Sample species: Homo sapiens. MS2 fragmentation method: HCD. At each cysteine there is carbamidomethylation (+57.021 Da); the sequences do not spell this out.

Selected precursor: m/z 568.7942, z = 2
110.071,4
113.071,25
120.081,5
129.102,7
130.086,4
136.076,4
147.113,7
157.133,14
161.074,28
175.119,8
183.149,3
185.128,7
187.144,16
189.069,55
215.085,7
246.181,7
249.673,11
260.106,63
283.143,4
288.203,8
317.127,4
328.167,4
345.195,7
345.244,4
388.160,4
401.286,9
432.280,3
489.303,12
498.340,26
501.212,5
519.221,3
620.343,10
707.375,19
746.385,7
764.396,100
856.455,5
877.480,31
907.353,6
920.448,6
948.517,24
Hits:
  GMALGSMGSVVK | 0.99
PTMs: none
Molecular formula: C47H85N13O15S2
Error: +0.8 ppm
Explained intensity: 69%
Backbone bonds with an ion: 9 of 11
Protein: Transcription factor SOX-2 (SOX2, P48431)
Position in protein: 234-245
Order not shown by the fragments: G1-M2, S9-V10
Fragment annotation: 129.102 is y1-H2O | 130.086 is y1-NH3 | 147.113 is y1 | 157.133 is AL-CO internal | 161.074 is a2 | 185.128 is AL internal | 189.069 is b2 | 246.181 is y2 | 260.106 is b3 | 432.280 is y4 | 489.303 is y5 | 620.343 is y6 | 707.375 is y7 | 746.385 is y8-H2O | 764.396 is y8 | 877.480 is y9 | 948.517 is y10